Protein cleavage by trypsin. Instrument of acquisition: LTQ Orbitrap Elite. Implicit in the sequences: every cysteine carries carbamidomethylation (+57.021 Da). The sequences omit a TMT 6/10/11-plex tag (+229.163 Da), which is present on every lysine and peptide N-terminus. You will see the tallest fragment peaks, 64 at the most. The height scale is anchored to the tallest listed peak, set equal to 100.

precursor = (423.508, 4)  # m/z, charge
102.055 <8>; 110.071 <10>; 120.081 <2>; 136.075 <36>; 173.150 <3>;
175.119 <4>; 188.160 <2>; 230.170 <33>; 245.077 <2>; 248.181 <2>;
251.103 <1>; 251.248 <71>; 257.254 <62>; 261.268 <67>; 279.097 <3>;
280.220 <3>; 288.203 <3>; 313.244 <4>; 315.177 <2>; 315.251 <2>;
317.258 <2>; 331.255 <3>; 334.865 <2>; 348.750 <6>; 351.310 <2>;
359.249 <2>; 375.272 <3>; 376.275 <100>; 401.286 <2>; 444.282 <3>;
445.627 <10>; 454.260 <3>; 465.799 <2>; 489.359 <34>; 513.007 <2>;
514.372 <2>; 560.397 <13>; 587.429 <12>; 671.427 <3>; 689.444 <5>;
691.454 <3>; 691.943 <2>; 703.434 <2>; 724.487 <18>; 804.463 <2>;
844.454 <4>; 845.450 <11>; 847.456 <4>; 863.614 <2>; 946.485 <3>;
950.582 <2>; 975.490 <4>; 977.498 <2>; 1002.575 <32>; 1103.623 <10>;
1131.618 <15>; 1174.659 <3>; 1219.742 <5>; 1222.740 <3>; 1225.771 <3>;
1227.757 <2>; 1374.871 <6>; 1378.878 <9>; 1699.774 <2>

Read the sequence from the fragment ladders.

In neutral form, the 4+ precursor at m/z 423.508 has a mass of 1690.003 Da.

Reading the y ions from the C-terminus, with water plus a proton (19.018) as the start:
y1 376.275: +357.257 = K(+229.16)
y2 489.359: +113.084 = L/I
y3 560.397: +71.038 = A
y4 689.444: +129.047 = E
y5 804.463: +115.019 = D
Last y -> MH+ (whole peptide): 886.55 = a gap, not read here

b ladder, starting at 1.007 for a proton, read from the N-terminus:
b1 587.429: +586.422 = K(+229.16) with the terminal +229.16
b2 724.487: +137.058 = H
b4 1002.575: +278.088 = a mass that would fit D + Y, or M + M(+15.99)
b5 1131.618: +129.043 = E
From: last b ion; to: whole peptide (MH+ - H2O); difference: 541.38 = a gap, not read here

b 724.487 plus y 804.463 differs from the neutral mass plus two protons by 163.07 = Y

The spectrum is assigned to KHYDEAIK, calculated mass 1690.002 Da. These steps cannot tell L from I.

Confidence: 0.99
Annotation:
376.275: y1+
489.359: y2+
560.397: y3+
689.444: y4+
804.463: y5+
587.429: b1+
724.487: b2+
444.282: b3++
1002.575: b4+
334.865: b4+++
1131.618: b5+
359.249: y1-NH3+
671.427: y4-H2O+
1103.623: a5+
245.077: int. DE
251.103: int. YD-CO
279.097: int. YD
102.055: imm E
110.071: imm H
136.075: imm Y
230.170: cleaved tag